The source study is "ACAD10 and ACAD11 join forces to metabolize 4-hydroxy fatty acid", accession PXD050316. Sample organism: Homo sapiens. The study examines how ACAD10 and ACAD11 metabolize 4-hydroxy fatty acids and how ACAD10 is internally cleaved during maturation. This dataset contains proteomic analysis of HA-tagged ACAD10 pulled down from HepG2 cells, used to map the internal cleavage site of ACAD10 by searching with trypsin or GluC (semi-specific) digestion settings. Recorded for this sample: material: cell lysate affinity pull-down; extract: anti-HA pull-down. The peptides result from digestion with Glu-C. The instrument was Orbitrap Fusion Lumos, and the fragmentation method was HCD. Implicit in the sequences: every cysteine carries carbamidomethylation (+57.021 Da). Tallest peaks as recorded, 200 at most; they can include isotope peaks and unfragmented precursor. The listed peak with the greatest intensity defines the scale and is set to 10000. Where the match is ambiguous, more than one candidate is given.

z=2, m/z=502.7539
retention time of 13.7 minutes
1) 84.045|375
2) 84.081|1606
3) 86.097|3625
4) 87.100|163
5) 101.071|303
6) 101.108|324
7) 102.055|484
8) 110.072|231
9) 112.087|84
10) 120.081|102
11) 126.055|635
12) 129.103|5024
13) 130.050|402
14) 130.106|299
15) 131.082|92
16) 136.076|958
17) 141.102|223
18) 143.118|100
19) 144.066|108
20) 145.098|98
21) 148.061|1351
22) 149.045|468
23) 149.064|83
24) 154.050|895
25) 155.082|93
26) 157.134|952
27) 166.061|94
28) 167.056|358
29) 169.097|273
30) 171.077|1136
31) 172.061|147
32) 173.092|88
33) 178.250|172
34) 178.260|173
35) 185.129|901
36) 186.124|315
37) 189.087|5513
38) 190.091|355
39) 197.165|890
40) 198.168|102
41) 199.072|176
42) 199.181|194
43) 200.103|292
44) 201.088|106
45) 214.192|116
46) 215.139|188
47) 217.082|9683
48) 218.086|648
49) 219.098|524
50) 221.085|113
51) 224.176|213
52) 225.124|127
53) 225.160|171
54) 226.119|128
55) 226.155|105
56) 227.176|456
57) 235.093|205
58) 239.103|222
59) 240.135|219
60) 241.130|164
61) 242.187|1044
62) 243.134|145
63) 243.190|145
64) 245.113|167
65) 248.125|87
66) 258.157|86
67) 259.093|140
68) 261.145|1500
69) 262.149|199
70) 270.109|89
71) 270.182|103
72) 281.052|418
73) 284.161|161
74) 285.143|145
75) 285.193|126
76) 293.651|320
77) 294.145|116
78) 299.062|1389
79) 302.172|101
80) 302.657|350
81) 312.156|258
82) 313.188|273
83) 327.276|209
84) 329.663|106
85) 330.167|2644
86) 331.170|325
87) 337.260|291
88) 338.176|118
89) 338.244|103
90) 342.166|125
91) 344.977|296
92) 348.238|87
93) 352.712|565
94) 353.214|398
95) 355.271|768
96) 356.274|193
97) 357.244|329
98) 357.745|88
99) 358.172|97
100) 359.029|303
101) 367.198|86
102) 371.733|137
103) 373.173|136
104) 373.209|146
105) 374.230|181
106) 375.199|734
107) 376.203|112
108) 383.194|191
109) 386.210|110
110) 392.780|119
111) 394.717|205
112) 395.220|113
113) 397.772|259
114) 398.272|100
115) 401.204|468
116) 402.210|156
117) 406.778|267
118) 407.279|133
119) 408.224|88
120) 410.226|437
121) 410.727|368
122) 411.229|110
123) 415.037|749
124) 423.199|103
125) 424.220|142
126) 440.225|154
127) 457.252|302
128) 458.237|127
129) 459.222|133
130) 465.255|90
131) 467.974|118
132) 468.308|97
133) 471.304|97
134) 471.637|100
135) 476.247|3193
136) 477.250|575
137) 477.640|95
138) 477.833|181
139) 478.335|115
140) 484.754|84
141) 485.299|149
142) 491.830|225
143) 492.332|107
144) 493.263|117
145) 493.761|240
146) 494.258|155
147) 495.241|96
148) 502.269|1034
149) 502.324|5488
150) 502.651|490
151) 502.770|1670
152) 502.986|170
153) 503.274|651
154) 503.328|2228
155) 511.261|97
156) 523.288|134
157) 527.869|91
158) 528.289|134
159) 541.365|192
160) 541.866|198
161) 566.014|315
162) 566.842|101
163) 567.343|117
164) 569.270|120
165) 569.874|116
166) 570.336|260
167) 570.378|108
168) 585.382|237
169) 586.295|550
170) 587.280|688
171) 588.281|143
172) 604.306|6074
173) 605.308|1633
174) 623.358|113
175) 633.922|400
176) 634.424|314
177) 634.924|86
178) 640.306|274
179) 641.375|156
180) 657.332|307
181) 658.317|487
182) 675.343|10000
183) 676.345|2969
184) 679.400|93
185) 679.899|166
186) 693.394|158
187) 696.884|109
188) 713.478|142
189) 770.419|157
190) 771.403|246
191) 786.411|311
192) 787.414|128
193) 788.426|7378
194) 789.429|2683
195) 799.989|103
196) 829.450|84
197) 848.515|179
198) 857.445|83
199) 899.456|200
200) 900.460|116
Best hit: SELAQTRAE, probability 99%
Mods: none
Chemical formula: C40H69N13O17
Precursor error: -0.2 ppm
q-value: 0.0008
Protein: Keratin, type I cytoskeletal 18 (KRT18, P05783)
Species: Homo sapiens
Precursor neutral mass: 1003.493 Da
Residues the ladder does not order: S1-E2
What each peak is: y6 = 675.343; b2 = 217.082; y7 = 788.426; y5 = 604.306; a2 = 189.087; immonium L/I = 86.097; y4 = 476.247; y6+i = 676.345; y7+i = 789.429; b3 = 330.167; y5+i = 605.308; y1 = 148.061; internal LA-CO = 157.134; internal LA = 185.129; y3 = 375.199; y5-NH3 = 587.280; b2+i = 218.086; y4+i = 477.250; y5-H2O = 586.295; y2 = 219.098; y6-NH3 = 658.317; immonium E = 102.055; b4 = 401.204; y1-H2O = 130.050; immonium E-H2O = 84.045; a2+i = 190.091; y5^2 = 302.657; b3+i = 331.170; y5-H2O^2 = 293.651; b7 = 786.411; y6-H2O = 657.332; immonium Q = 101.071; internal AQTR = 457.252; internal AQ = 200.103; internal LAQ = 313.188; b3-H2O = 312.156; y7-NH3 = 771.403; y7^2 = 394.717; y8-H2O = 899.456; b4-H2O = 383.194; internal EL-CO = 215.139; b2-H2O = 199.072; immonium L/I+i = 87.100; y7-H2O = 770.419; b4+i = 402.210; a4 = 373.209; internal EL = 243.134; y5-NH3+i = 588.281; y4-NH3 = 459.222; b7+i = 787.414; internal EL-H2O = 225.124; y4-H2O = 458.237; y6^2 = 338.176; y8-H2O+i = 900.460; y5-NH3^2 = 294.145; y7^2+i = 395.220; y3+i = 376.203; y6-NH3^2 = 329.663; y2-H2O = 201.088; a3 = 302.172; y3-NH3 = 358.172; internal TR = 258.157; a8 = 829.450; immonium R-NH3 = 112.087; y1+i = 149.064; b8 = 857.445